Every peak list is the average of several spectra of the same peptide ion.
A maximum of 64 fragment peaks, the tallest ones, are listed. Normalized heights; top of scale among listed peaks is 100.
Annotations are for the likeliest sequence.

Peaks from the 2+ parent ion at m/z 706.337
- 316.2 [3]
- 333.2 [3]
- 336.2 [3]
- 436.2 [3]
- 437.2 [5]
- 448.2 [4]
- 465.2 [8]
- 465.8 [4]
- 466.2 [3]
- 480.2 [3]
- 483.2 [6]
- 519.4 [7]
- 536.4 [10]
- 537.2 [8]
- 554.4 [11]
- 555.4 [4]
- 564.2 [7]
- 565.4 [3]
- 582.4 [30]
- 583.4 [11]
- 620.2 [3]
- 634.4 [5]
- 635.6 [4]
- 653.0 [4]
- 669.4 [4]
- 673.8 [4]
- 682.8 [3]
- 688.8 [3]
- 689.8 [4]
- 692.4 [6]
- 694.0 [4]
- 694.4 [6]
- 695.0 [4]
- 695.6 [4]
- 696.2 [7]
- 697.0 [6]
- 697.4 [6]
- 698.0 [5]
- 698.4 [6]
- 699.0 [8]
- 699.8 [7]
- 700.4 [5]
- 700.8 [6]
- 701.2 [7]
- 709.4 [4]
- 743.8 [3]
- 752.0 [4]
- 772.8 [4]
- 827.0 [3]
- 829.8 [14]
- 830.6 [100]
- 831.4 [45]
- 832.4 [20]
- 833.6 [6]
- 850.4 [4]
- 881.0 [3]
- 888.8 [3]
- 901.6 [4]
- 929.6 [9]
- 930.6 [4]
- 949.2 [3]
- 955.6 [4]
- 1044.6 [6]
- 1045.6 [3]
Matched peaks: 483.2 -> b4; 519.4 -> y4; 554.4 -> a5; 582.4 -> b5; 583.4 -> b5 M+1; 634.4 -> y5; 830.6 -> y7; 831.4 -> y7 M+1; 929.6 -> y8; 930.6 -> y8 M+1; 1044.6 -> y9; 1045.6 -> y9 M+1
Peptide matches:
1. FGYDVPVDALC[Carbamidomethyl]R (confidence 99%)
Modifications: carbamidomethylation on C11 | Theoretical neutral mass: 1410.6602 Da | Bond coverage: 5 of 11 | Residues the ladder does not order: F1-Y3, P6-V7, A9-R12

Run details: Species of origin: Danio rerio. The fragmentation method was CID. Fragments were measured at unit resolution, so match them within 0.5 m/z.